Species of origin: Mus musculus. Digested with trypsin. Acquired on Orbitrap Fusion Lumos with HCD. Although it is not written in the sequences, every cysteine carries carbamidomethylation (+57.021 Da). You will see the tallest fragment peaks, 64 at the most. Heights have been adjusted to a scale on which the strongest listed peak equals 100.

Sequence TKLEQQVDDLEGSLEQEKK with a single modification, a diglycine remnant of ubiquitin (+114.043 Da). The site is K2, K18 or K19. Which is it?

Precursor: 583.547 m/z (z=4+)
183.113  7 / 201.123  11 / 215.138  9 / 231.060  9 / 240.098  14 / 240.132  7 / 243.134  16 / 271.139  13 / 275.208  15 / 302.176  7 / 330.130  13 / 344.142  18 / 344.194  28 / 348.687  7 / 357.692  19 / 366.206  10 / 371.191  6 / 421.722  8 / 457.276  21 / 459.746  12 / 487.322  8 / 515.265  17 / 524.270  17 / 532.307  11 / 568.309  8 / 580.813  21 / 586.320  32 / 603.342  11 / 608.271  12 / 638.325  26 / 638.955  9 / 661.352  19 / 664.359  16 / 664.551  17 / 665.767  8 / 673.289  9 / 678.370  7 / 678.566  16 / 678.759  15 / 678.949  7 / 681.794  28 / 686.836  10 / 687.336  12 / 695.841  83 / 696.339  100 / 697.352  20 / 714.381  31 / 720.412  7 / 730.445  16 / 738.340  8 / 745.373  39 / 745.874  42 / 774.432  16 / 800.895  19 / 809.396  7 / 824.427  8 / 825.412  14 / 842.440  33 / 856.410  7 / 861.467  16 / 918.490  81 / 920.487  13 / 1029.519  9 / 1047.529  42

Checked against y_12++ at 695.841, y_8 at 918.490 and y_9 at 1047.529: K2 fits, no fit for K18. The site that agrees with y_12++ at 695.841, y_8 at 918.490 and y_9 at 1047.529 is K2 and not K19. The site is K2: TK[GG]LEQQVDDLEGSLEQEKK.

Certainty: almost certain, 99%
Marked peaks:
y_2: 275.208
y_4: 532.307
y_5: 661.352
y_6: 774.432
y_7: 861.467
y_8: 918.490
y_8++: 459.746
y_9: 1047.529
y_9++: 524.270
y_10++: 580.813
y_11++: 638.325
y_12++: 695.841
y_13++: 745.373
y_14++: 809.396
b_2: 344.194
b_3: 457.276
b_4: 586.320
b_5: 714.381
b_5++: 357.692
b_6: 842.440
b_6++: 421.722
y_9-H2O: 1029.519
y_9-H2O++: 515.265
y_12-H2O++: 686.836
y_14-NH3++: 800.895
b_4-H2O: 568.309
b_5-NH3: 697.352
b_5-H2O++: 348.687
b_6-H2O: 824.427
b_6-NH3: 825.412
int(SL-H2O): 183.113
int(SL): 201.123
int(LE-CO): 215.138
int(DD): 231.060
int(LE): 243.134
int(VDD): 330.130
int(DDL): 344.142
int(LEQ): 371.191
y_12-H2O++ iso1: 687.336
y_12++ iso1: 696.339
y_13++ iso1: 745.874